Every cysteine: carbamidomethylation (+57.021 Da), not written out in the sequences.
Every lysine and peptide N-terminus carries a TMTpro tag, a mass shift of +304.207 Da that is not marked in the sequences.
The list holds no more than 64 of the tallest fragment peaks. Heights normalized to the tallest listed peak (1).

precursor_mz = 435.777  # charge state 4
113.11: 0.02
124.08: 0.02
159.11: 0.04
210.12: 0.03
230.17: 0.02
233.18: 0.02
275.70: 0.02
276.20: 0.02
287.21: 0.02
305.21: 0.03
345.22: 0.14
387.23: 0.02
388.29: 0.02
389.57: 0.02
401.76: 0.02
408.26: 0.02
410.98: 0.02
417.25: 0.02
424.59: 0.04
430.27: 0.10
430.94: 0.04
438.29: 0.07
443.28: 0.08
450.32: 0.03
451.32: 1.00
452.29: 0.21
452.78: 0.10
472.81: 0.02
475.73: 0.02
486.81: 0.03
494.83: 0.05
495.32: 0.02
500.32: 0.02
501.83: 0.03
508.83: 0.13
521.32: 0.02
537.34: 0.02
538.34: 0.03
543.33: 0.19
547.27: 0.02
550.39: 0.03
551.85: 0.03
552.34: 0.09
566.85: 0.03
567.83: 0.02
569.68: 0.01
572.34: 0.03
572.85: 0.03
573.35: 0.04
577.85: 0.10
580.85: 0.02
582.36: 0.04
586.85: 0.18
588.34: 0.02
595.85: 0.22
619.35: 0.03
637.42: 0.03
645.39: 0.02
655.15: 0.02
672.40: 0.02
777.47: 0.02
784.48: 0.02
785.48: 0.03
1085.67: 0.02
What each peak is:
* 451.32 = y1
* 550.39 = y2
* 275.70 = y2²⁺
* 637.42 = y3
* 345.22 = b3²⁺
* 401.76 = b4²⁺
* 452.29 = b5²⁺
* 508.83 = b6²⁺
* 552.34 = b7²⁺
* 595.85 = b8²⁺
* 645.39 = b9²⁺
* 672.40 = b3-NH3
* 785.48 = b4-NH3
* 443.28 = b5-H2O²⁺
* 1085.67 = b7-H2O
* 543.33 = b7-H2O²⁺
* 586.85 = b8-H2O²⁺
* 305.21 = intact tag
Likeliest peptide: RIDITLSSVK [98%]
PTMs: only the fixed ones
Molecular formula: C65[13C]14H140N16[15N]4O22
Explained intensity: 64%
Bonds covered: 7 of 9
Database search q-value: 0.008
From protein: Galectin-3-binding protein (LGALS3BP, Q08380)
Protein's organism: Homo sapiens
Neutral mass: 1739.079 Da
Residues the ladder does not order: R1-D3

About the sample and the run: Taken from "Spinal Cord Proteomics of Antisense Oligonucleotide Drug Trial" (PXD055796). Biological source: Homo sapiens. Sample conditions: run type: fraction series; material: spinal cord tissue; extract: high-pH reversed-phase peptide fraction; fraction: 24. Digestion: trypsin. The instrument was Orbitrap Astral, and the fragmentation method was HCD.